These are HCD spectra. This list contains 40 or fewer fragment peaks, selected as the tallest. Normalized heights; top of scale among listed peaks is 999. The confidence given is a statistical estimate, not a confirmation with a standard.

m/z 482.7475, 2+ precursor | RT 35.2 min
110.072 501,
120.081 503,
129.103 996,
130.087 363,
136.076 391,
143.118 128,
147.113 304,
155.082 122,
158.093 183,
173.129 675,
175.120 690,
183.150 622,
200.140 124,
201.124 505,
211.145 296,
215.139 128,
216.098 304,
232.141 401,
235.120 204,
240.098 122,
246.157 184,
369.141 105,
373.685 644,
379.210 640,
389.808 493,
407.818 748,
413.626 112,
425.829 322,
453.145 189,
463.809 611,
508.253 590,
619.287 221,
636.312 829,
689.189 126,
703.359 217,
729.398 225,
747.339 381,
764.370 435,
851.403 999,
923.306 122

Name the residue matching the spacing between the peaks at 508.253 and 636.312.
Taking the difference yields 128.059, in agreement with glutamine (Q), residue mass 128.059.

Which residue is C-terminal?
Residue: arginine (R).

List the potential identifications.
1) ISQQEFGR [0.99]

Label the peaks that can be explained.
y1 at 175.12; y2 at 232.14; y3 at 379.21; y4 at 508.25; y5 at 636.31; y6 at 764.37; y7 at 851.40; b2 at 201.12; y1-NH3 at 158.09; y5-NH3 at 619.29; y6-NH3 at 747.34; y6-H2O++ at 373.69; a2 at 173.13; int(SQ) at 216.10; immonium F at 120.08

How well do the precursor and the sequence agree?
The error is +3.2 ppm, given a calculated m/z of 482.7460.

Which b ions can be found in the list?
b2.

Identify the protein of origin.
26S proteasome non-ATPase regulatory subunit 4 (PSMD4, P55036), residues 265 to 272.